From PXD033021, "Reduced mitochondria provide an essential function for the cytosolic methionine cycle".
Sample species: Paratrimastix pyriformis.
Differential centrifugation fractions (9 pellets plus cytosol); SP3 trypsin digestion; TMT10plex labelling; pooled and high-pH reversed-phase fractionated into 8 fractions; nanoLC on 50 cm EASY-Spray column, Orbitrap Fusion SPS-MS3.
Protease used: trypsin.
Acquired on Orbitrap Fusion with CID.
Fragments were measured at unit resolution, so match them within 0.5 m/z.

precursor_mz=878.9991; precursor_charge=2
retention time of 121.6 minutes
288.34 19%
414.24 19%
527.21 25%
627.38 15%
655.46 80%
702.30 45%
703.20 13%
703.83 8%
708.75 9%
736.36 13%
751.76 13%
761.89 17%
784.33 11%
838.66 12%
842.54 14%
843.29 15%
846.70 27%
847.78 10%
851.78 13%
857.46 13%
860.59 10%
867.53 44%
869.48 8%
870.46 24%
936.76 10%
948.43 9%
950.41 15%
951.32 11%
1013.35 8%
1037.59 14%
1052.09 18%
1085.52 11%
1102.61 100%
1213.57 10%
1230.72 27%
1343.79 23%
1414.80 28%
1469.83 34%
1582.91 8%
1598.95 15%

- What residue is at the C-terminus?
  Arginine, written R.

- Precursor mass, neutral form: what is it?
  Neutral mass: 1755.984 Da; formula: (m/z − 1.00728) × 2.

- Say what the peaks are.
  y2 (288.34), y8 (948.43), y10 (1102.61), y11 (1230.72), y12 (1343.79), y13 (1414.80), b2 (414.24), b4 (655.46), b12 (1469.83), b13 (1582.91), y10-NH3 (1085.52), y11-NH3 (1213.57)

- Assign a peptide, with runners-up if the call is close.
  [TMT6plex]-IALQPGGFLNNDLR
Posterior probability: 99%

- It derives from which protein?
  TBC1 domain family member 20 (PAPYR_8965, A0ABQ8UF34), residues 37 to 50.